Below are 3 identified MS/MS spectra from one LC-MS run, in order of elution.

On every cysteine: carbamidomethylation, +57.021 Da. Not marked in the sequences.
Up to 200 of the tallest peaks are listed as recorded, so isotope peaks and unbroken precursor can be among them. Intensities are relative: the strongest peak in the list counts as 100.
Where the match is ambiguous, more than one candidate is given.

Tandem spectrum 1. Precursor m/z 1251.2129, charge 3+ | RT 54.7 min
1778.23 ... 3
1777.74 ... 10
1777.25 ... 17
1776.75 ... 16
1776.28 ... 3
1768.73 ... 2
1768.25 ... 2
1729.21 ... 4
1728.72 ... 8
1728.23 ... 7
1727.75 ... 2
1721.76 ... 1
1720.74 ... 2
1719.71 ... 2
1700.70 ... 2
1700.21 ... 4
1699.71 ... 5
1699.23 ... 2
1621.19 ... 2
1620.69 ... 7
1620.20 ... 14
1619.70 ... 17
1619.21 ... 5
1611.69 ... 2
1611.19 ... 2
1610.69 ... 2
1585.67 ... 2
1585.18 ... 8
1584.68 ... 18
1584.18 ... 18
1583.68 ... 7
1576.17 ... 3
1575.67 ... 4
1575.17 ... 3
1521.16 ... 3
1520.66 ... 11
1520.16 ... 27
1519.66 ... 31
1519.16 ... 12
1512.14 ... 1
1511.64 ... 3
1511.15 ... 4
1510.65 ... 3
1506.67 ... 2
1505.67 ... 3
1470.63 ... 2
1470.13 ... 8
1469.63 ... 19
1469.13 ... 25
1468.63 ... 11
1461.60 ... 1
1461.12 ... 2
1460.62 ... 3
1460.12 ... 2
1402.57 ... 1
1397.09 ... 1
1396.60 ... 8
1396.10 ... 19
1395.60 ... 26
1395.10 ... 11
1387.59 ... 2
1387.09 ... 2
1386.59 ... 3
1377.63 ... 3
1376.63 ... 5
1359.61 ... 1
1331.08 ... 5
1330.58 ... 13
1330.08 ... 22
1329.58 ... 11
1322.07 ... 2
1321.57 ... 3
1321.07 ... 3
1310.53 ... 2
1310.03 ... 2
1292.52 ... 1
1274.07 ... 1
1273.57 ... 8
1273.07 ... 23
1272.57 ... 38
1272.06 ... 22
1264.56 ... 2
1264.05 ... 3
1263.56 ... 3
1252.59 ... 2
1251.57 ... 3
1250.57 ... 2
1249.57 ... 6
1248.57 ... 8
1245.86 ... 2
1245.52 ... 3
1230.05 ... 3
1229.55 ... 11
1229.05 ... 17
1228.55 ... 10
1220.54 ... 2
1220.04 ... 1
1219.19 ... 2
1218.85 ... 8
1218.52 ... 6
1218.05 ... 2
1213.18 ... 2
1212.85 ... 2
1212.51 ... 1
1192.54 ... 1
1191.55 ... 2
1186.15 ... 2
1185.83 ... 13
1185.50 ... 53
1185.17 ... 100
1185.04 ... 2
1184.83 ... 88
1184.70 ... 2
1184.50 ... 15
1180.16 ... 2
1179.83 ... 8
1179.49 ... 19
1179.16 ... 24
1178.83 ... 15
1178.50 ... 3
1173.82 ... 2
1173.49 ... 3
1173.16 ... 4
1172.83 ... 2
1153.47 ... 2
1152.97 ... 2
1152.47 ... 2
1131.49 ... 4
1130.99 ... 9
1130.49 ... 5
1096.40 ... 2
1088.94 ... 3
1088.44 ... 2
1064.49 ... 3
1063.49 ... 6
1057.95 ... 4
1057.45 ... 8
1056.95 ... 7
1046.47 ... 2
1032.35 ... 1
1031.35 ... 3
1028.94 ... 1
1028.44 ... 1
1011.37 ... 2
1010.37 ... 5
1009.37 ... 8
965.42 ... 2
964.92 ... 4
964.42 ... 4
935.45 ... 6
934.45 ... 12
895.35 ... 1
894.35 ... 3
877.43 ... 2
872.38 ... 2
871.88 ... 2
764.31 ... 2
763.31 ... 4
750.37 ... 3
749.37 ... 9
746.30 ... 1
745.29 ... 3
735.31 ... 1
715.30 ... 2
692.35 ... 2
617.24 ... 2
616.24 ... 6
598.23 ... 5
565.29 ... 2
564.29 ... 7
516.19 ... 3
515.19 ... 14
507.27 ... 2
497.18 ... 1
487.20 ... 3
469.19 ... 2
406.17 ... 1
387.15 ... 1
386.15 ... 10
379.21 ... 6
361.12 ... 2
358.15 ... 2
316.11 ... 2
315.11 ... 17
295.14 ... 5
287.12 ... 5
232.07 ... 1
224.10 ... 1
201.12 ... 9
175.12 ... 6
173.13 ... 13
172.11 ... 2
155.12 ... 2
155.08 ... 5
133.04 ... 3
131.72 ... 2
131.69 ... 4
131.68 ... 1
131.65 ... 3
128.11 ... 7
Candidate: VTPGCAETFMDSPVFGQGQSQEQGQEGQGQGQGFR, carrying a sodium ion in place of a proton (+21.982 Da) at an undetermined site (90%)
What each peak is: 133.04 = immonium C(cam), 173.13 = a2, 175.12 = y1, 201.12 = b2, 315.11 = internal PGC, 316.11 = internal PGC 13C, 361.12 = internal CAE, 379.21 = y3, 386.15 = internal PGCA, 387.15 = internal PGCA 13C, 507.27 = y4, 515.19 = internal PGCAE, 516.19 = internal PGCAE 13C, 564.29 = y5, 565.29 = y5 13C, 616.24 = internal PGCAET, 617.24 = internal PGCAET 13C, 692.35 = y6, 715.30 = b7, 749.37 = y7, 750.37 = y7 13C, 871.88 = y16(2+), 872.38 = y16(2+) 13C, 877.43 = y8, 934.45 = y9, 935.45 = y9 13C, 964.42 = y18(2+), 964.92 = y18(2+) 13C, 965.42 = y18(2+) 13C2, 1028.44 = y19(2+), 1028.94 = y19(2+) 13C, 1046.47 = y10-NH3, 1056.95 = y20(2+), 1057.45 = y20(2+) 13C, 1057.95 = y20(2+) 13C2, 1063.49 = y10, 1064.49 = y10 13C, 1130.49 = y21(2+), 1130.99 = y21(2+) 13C, 1131.49 = y21(2+) 13C2, 1184.50 = y33(3+), 1191.55 = y11, 1220.04 = y23-NH3(2+), 1220.54 = y23-NH3(2+) 13C, 1228.55 = y23(2+), 1229.05 = y23(2+) 13C, 1229.55 = y23(2+) 13C2, 1230.05 = y23(2+) 13C3, 1248.57 = y12, 1249.57 = y12 13C, 1250.57 = y12 13C2, 1251.57 = y12 13C3, 1263.56 = y24-NH3(2+), 1264.05 = y24-NH3(2+) 13C, 1264.56 = y24-NH3(2+) 13C2, 1272.06 = y24(2+), 1272.57 = y24(2+) 13C, 1273.07 = y24(2+) 13C2, 1273.57 = y24(2+) 13C3, 1321.07 = y25-NH3(2+), 1321.57 = y25-NH3(2+) 13C, 1322.07 = y25-NH3(2+) 13C2, 1329.58 = y25(2+), 1330.08 = y25(2+) 13C, 1330.58 = y25(2+) 13C2, 1331.08 = y25(2+) 13C3, 1359.61 = y13-NH3, 1376.63 = y13, 1377.63 = y13 13C, 1386.59 = y26-NH3(2+), 1387.09 = y26-NH3(2+) 13C, 1387.59 = y26-NH3(2+) 13C2, 1395.10 = y26(2+), 1395.60 = y26(2+) 13C, 1396.10 = y26(2+) 13C2, 1396.60 = y26(2+) 13C3, 1460.12 = y27-NH3(2+), 1460.62 = y27-NH3(2+) 13C, 1461.12 = y27-NH3(2+) 13C2, 1468.63 = y27(2+), 1469.13 = y27(2+) 13C, 1469.63 = y27(2+) 13C2, 1470.13 = y27(2+) 13C3, 1519.16 = y28(2+), 1519.66 = y28(2+) 13C, 1520.16 = y28(2+) 13C2, 1520.66 = y28(2+) 13C3, 1575.17 = y29-NH3(2+), 1575.67 = y29-NH3(2+) 13C, 1576.17 = y29-NH3(2+) 13C2, 1583.68 = y29(2+), 1584.18 = y29(2+) 13C, 1584.68 = y29(2+) 13C2, 1585.18 = y29(2+) 13C3, 1610.69 = y30-NH3(2+), 1611.19 = y30-NH3(2+) 13C, 1611.69 = y30-NH3(2+) 13C2, 1619.21 = y30(2+), 1619.70 = y30(2+) 13C, 1620.20 = y30(2+) 13C2, 1620.69 = y30(2+) 13C3

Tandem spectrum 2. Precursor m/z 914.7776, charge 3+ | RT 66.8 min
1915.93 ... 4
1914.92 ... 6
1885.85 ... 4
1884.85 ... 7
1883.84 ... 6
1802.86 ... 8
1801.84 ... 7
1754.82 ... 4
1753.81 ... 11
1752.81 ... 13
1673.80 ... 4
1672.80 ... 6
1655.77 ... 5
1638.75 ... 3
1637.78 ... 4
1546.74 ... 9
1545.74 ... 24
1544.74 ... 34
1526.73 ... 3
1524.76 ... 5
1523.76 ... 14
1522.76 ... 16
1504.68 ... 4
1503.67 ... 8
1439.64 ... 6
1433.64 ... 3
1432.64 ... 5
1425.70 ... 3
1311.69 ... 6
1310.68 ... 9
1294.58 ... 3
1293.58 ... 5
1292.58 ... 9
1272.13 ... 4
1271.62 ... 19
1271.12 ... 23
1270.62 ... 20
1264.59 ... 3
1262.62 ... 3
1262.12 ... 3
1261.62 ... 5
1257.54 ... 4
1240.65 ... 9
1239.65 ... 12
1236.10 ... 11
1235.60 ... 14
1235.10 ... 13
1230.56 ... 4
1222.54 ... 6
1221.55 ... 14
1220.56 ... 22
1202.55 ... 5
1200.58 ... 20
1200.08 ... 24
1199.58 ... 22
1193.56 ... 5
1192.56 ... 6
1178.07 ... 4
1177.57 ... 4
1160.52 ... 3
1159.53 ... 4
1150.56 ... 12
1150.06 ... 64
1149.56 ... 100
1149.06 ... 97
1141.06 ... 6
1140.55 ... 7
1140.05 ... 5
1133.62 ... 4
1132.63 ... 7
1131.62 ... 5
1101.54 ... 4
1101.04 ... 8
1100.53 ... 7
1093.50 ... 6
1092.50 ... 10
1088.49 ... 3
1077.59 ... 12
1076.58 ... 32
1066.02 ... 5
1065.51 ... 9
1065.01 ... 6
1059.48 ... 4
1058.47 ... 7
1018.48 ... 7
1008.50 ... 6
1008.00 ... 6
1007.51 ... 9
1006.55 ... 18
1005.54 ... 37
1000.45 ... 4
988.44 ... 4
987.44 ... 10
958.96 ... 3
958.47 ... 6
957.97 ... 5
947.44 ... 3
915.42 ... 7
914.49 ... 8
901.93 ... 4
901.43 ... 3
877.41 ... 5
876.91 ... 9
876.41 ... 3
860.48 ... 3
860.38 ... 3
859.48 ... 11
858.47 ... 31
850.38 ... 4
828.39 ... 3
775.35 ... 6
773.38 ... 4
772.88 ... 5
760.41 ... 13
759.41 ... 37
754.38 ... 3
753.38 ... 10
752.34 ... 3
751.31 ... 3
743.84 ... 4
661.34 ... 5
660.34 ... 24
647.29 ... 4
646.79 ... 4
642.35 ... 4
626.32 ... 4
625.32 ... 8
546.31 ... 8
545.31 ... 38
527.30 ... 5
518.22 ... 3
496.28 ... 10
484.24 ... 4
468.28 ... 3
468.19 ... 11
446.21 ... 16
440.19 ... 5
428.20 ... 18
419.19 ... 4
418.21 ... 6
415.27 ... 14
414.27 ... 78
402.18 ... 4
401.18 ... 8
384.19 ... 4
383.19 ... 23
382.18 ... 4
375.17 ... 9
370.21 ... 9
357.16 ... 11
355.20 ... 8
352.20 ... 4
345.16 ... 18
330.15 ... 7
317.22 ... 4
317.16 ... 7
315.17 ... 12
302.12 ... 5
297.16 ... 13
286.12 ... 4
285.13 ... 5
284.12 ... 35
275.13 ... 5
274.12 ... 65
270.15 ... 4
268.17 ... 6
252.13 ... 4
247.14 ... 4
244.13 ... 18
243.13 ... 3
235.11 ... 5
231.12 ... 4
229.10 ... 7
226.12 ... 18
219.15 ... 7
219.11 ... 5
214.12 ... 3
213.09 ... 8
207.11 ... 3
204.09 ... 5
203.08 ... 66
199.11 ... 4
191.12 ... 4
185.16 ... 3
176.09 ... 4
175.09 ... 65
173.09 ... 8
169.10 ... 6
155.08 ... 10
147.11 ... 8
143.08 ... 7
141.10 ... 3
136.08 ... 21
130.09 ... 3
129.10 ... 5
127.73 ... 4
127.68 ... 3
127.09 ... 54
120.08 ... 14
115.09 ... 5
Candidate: AMAATPADVIEQPDAYAFVVDMPGIK with a sodium ion in place of a proton (+21.982 Da); the site is not settled (90%)
What each peak is: 115.09 = internal AA-CO, 120.08 = immonium F, 127.09 = internal PG-CO, 129.10 = y1-H2O, 130.09 = y1-NH3, 136.08 = immonium Y, 141.10 = internal PA-CO, 143.08 = internal AA, 147.11 = y1, 155.08 = internal PG, 169.10 = internal PA, 173.09 = internal AT, 175.09 = a2, 176.09 = a2 13C, 191.12 = internal AF-CO, 199.11 = internal TP, 203.08 = b2, 204.09 = b2 13C, 207.11 = internal AY-CO, 219.11 = internal AF, 219.15 = internal FV-CO, 226.12 = internal QP, 229.10 = internal MP, 235.11 = internal AY, 243.13 = internal IE, 244.13 = internal AAT, 247.14 = internal FV, 252.13 = internal ATP-H2O, 268.17 = internal PGI, 270.15 = internal ATP, 274.12 = b3, 275.13 = b3 13C, 284.12 = internal PAD, 285.13 = internal PAD 13C, 286.12 = internal MPG, 317.16 = a4, 317.22 = y3, 345.16 = b4, 375.17 = internal MAAT, 382.18 = internal YAF, 383.19 = internal PADV, 384.19 = internal PADV 13C, 414.27 = y4, 415.27 = y4 13C, 418.21 = a5, 428.20 = b5-H2O, 446.21 = b5, 496.28 = internal PADVI, 545.31 = y5, 546.31 = y5 13C, 625.32 = internal PADVIE, 626.32 = internal PADVIE 13C, 660.34 = y6, 661.34 = y6 13C, 759.41 = y7, 760.41 = y7 13C, 772.88 = y14(2+), 773.38 = y14(2+) 13C, 828.39 = b9, 858.47 = y8, 859.48 = y8 13C, 860.48 = y8 13C2, 901.43 = y16(2+), 901.93 = y16(2+) 13C, 957.97 = y17(2+), 958.47 = y17(2+) 13C, 1005.54 = y9, 1006.55 = y9 13C, 1065.01 = y19(2+), 1065.51 = y19(2+) 13C, 1066.02 = y19(2+) 13C2, 1076.58 = y10, 1077.59 = y10 13C, 1100.53 = y20(2+), 1101.04 = y20(2+) 13C, 1101.54 = y20(2+) 13C2, 1140.05 = y21-H2O(2+), 1140.55 = y21-H2O(2+) 13C, 1141.06 = y21-H2O(2+) 13C2, 1149.06 = y21(2+), 1149.56 = y21(2+) 13C, 1150.06 = y21(2+) 13C2, 1150.56 = y21(2+) 13C3, 1199.58 = y22(2+), 1200.08 = y22(2+) 13C, 1200.58 = y22(2+) 13C2, 1235.10 = y23(2+), 1235.60 = y23(2+) 13C, 1236.10 = y23(2+) 13C2, 1239.65 = y11, 1240.65 = y11 13C, 1261.62 = y24-H2O(2+), 1262.12 = y24-H2O(2+) 13C, 1262.62 = y24-H2O(2+) 13C2, 1270.62 = y24(2+), 1271.12 = y24(2+) 13C, 1271.62 = y24(2+) 13C2, 1272.13 = y24(2+) 13C3, 1310.68 = y12, 1311.69 = y12 13C, 1432.64 = b14, 1433.64 = b14 13C, 1503.67 = b15, 1504.68 = b15 13C, 1526.73 = y14-H2O, 1544.74 = y14, 1545.74 = y14 13C, 1546.74 = y14 13C2, 1655.77 = y15-NH3, 1672.80 = y15, 1673.80 = y15 13C, 1801.84 = y16, 1802.86 = y16 13C, 1914.92 = y17, 1915.93 = y17 13C

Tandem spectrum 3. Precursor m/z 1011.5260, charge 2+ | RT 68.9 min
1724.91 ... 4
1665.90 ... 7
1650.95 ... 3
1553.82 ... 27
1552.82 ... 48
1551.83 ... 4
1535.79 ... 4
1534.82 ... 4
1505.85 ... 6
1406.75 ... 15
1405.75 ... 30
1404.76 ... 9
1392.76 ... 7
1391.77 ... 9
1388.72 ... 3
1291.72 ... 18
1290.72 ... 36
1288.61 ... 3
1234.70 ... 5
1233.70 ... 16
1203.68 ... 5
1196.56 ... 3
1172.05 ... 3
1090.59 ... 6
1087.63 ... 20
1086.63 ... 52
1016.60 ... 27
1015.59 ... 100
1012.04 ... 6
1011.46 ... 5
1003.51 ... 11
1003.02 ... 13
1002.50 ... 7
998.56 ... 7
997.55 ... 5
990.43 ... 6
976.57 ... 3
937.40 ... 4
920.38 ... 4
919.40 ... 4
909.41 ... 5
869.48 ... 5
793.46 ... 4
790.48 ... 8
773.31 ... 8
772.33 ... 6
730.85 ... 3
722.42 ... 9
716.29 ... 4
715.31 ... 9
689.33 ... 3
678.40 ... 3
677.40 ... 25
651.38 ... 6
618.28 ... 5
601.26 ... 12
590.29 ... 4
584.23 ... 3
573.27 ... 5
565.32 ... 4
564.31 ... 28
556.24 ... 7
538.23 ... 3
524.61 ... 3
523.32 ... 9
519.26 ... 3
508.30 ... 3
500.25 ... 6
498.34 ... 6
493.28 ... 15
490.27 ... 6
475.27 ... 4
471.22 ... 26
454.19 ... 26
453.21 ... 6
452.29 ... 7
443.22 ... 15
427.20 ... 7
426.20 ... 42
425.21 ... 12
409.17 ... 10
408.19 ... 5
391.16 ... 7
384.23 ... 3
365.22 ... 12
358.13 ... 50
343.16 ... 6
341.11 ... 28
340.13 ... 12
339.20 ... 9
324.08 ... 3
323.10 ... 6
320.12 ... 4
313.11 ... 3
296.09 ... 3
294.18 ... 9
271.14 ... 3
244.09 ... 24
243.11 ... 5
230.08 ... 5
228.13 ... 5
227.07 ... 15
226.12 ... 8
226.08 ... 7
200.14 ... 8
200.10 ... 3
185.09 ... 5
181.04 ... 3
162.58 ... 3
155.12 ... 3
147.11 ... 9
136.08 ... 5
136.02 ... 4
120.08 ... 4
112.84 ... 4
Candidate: QN[Deamidated]NIFNGFAPQILAQAFK (90%)
Modifications: deamidation on N2; Residues whose order the peaks leave open: Q1-N2, P10-Q11
What each peak is: 120.08 = immonium F, 147.11 = y1, 200.10 = internal AQ, 200.14 = internal NI-CO, 226.08 = b2-H2O, 226.12 = internal PQ, 227.07 = b2-NH3, 228.13 = internal NI, 230.08 = internal N[Deamidated]N, 244.09 = b2, 271.14 = internal AQA, 294.18 = y2, 339.20 = internal PQI, 340.13 = b3-H2O, 341.11 = b3-NH3, 343.16 = internal N[Deamidated]NI, 358.13 = b3, 365.22 = y3, 384.23 = internal LAQA, 443.22 = a4, 452.29 = internal PQIL, 453.21 = b4-H2O, 454.19 = b4-NH3, 471.22 = b4, 475.27 = y4-H2O, 493.28 = y4, 508.30 = y9(2+), 523.32 = internal PQILA, 564.31 = y5, 565.32 = y5 13C, 590.29 = a5, 601.26 = b5-NH3, 618.28 = b5, 651.38 = internal PQILAQ, 677.40 = y6, 678.40 = y6 13C, 715.31 = b6-NH3, 772.33 = b7-NH3, 790.48 = y7, 919.40 = b8-NH3, 990.43 = b9-NH3, 998.56 = y9-NH3, 1003.02 = p-NH3(2+), 1003.51 = p-NH3(2+) 13C, 1015.59 = y9, 1016.60 = y9 13C, 1086.63 = y10, 1087.63 = y10 13C, 1233.70 = y11, 1234.70 = y11 13C, 1290.72 = y12, 1291.72 = y12 13C, 1404.76 = y13, 1551.83 = y14

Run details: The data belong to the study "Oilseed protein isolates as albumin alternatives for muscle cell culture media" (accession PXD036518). Conditions of this sample: organism: Brassica napus; material: rapeseed protein isolate; extract: alkaline extraction, acid precipitation, soluble at pH 7.2, ultrafiltration 3 kDa. The enzyme used for digestion was trypsin. Acquisition details: instrument Orbitrap Exploris 480, fragmentation HCD.